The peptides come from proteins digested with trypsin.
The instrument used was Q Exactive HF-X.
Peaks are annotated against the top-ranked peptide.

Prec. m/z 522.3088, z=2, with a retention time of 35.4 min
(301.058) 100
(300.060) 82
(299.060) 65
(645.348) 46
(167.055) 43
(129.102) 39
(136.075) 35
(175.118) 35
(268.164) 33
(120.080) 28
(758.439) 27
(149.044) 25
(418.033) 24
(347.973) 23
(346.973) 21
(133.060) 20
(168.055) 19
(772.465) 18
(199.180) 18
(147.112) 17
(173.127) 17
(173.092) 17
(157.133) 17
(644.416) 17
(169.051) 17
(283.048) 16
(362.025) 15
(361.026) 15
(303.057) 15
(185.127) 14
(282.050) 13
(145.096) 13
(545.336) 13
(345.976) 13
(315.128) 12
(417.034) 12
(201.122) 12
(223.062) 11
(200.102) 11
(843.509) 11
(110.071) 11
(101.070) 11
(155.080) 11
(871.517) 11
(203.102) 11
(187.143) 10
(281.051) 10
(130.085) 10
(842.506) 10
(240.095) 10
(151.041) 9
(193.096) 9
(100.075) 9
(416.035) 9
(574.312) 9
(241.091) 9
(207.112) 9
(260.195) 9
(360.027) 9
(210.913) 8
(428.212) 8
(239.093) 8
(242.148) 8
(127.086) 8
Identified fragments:
147.112	y1
574.312	y5
645.348	y6
758.439	y7
871.517	y8
173.092	b2
129.102	y1-H2O
130.085	y1-NH3
201.122	y2-NH3
155.080	b2-H2O
268.164	b3-H2O
145.096	a2
Top hit: ATLIAENLAK
Probability: 99%
PTMs: none | Calculated mass: 1042.6023 Da | Intensity explained: 20% | Stretches of unproven order: A1-T2, E6-A9